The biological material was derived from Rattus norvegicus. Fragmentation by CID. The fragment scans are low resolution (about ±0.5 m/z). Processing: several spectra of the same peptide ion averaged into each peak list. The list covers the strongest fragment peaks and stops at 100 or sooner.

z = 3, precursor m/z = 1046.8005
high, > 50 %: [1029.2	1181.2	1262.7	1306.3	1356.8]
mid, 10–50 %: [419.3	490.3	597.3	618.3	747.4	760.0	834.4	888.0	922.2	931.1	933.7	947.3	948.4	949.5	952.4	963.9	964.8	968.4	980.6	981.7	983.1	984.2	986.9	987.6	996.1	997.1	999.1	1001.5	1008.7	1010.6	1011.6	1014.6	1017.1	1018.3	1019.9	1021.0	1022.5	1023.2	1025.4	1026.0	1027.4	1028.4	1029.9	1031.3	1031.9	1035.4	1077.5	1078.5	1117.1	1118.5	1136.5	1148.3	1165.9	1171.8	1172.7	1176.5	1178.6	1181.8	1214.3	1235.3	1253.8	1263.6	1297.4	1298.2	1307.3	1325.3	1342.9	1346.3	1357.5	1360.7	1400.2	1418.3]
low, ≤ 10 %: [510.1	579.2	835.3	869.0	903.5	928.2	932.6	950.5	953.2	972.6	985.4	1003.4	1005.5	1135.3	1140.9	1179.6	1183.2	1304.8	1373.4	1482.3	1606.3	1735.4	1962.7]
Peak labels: 419.3 y3 +DER, 490.3 y4 +A, 618.3 y5 +Q, 747.4 y6 +E, 834.4 y7 +S, 948.4 y8 +N, 1077.5 y9 +E, 1176.5 y10 +V, 888.0 y15 2+, 952.4 y16 2+ +E, 996.1 y17 2+ +S, 1117.1 y19 2+ +EL, 1181.2 y20 2+ +Q, 1262.7 y21 2+ +Y, 1306.3 y22 2+ +S, 1356.8 y23 2+ +T, 1400.2 y24 2+ +S, 1035.4 b9, 932.6 b16 2+, 1325.3 b23 2+, 1360.7 b24 2+ +A, 1418.3 b25 2+ +D, 597.3 b6-H2O, 1022.5 b18-H2O 2+, 835.3 y7 13C, 949.5 y8 13C, 1078.5 y9 13C
Proposed sequence: Q(pyro)DLSTSYQELSEELEQVVENSEQADER (firm)
PTMs: cyclisation to pyroglutamate on Q1
Formula: C129H200N34O57
Calculated monoisotopic mass: 3137.3797 Da
Matched intensity: 37%
Source protein: Proton-activated chloride channel (Pacc1, Q66H28)
Order taken from the database: Q1-L3, E13-Q16, E26-R27